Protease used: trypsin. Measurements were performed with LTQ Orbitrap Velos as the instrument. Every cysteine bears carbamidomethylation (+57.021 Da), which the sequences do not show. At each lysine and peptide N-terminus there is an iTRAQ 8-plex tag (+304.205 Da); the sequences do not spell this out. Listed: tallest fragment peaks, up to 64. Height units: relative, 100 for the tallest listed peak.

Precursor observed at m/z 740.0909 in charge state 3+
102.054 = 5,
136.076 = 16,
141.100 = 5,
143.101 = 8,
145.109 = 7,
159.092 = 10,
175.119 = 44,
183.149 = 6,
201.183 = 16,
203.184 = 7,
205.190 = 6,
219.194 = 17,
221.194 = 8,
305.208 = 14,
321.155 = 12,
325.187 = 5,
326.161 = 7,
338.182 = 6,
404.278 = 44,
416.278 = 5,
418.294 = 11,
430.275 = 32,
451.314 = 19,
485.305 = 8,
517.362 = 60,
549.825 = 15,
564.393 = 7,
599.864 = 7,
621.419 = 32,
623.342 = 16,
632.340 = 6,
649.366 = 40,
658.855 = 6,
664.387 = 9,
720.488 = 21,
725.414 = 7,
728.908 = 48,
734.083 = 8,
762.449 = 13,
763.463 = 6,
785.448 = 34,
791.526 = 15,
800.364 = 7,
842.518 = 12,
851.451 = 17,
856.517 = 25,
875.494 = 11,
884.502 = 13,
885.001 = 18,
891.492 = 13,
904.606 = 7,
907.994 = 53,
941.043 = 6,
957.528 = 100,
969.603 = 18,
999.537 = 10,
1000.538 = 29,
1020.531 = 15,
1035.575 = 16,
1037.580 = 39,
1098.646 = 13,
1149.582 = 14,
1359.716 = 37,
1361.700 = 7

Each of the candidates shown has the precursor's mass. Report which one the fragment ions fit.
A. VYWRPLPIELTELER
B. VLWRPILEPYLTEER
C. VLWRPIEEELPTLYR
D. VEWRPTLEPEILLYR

Option C. Match counts for b and y ions: 3 for A, 8 for B, 20 for C and 7 for D.

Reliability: confident, 99%
Peaks accounted for:
175.12: y1
338.18: y2
649.37: y5
325.19: y5++
762.45: y6
891.49: y7
1020.53: y8
1149.58: y9
1359.72: y11
851.45: y13++
907.99: y14++
404.28: b1
517.36: b2
430.28: b4++
599.86: b7++
664.39: b8++
728.91: b9++
785.45: b10++
884.50: b12++
941.04: b13++
321.16: y2-NH3
632.34: y5-NH3
842.52: b4-NH3
875.49: b12-H2O++
734.08: parent-H2O+++
102.05: imm. E
136.08: imm. Y
159.09: imm. W
885.00: b12++ 13C